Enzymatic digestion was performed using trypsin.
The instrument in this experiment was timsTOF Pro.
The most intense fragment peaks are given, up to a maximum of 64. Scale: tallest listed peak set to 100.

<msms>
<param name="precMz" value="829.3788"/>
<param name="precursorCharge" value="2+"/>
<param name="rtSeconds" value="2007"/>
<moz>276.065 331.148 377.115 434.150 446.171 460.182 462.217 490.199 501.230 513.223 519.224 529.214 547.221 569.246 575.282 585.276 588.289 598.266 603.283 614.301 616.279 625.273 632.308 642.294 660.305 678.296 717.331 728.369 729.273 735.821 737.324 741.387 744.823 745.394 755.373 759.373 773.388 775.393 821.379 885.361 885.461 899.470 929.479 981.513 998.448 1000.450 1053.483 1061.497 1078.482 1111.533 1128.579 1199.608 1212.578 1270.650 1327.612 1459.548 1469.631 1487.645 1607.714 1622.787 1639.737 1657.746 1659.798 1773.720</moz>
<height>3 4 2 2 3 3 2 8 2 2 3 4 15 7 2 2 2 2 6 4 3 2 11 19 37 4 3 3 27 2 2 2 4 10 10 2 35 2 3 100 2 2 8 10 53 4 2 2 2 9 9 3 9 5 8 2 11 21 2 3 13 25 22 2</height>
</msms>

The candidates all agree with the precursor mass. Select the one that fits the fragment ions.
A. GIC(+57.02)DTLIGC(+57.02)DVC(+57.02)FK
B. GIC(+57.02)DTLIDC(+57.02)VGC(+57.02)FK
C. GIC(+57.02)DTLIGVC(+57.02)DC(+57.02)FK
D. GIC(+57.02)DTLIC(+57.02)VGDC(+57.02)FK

Selected: C, GIC(+57.02)DTLIGVC(+57.02)DC(+57.02)FK.

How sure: confident, 99%
Annotation: 569.25 y4; 729.27 y5; 885.36 y7; 998.45 y8; 1111.53 y9; 1212.58 y10; 1327.61 y11; 1487.65 y12; 331.15 b3; 446.17 b4; 547.22 b5; 660.31 b6; 773.39 b7; 929.48 b9; 1469.63 y12-H2O; 735.82 y12-NH3²⁺; 529.21 b5-H2O; 642.29 b6-H2O; 755.37 b7-H2O; 519.22 a5; 632.31 a6; 745.39 a7; 1657.75 prec; 276.07 int C(+57.02)D; 377.12 int C(+57.02)DT; 490.20 int IC(+57.02)DT
Probably co-isolated: ADMAAAFGSSPYMIVK [z=2] - 678.30 b7; 981.51 y9; 1128.58 y10; 1270.65 y12